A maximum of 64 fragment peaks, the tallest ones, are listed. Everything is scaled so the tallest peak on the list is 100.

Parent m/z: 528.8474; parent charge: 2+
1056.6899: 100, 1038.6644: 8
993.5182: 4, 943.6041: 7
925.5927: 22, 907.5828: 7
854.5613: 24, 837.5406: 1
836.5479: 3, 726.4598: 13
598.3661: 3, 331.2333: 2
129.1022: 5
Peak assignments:
| m/z | ion |
|---|---|
| 331.2333 | y3 |
| 598.3661 | b5 |
| 726.4598 | b6 |
| 836.5479 | b7-H2O |
| 854.5613 | b7 |
| 907.5828 | b8-H2O |
| 925.5927 | b8 |
| 1056.6899 | p |
Ranked matches: {"RIAKEKKAL": "fair, 75%", "QRVTIKKAL": "speculative, 20%"}
Another sequence also explains some of the peaks.

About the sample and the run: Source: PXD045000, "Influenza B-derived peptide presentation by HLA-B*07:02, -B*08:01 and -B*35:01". The sample derives from Homo sapiens. Experimental condition: strain: C1R.B*07:02; material: B-lymphoblastoid cells; genotype: transfected with HLA-B*07:02; treatment: uninfected; extract: HLA class I peptides immunopurified with W6/32 antibody; fraction: pool 7. The workflow contained no protease digestion step. The instrument in this experiment was Q Exactive.